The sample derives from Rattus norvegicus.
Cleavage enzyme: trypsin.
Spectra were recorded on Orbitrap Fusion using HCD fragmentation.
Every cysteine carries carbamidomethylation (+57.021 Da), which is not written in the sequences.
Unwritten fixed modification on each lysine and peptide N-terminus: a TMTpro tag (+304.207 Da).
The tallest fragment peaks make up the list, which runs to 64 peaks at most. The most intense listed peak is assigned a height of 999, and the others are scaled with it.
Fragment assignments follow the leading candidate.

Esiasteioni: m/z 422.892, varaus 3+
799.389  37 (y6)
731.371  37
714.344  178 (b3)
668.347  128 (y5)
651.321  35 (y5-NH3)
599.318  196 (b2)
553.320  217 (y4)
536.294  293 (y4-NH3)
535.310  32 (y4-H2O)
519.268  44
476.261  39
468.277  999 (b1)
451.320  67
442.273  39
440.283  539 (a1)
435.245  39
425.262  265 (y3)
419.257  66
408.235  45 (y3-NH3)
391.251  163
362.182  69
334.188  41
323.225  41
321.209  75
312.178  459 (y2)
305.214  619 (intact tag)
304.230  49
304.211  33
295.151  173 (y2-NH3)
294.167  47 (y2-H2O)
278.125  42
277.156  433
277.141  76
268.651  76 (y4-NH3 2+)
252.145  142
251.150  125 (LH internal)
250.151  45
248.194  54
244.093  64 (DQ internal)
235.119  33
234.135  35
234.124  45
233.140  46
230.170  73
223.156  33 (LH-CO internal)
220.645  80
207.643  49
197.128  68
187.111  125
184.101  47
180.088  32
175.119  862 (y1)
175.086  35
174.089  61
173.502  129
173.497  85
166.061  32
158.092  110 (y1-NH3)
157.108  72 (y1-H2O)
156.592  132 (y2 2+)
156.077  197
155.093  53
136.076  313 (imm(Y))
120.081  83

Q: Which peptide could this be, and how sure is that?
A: YMDQLHR (confidence 0.99)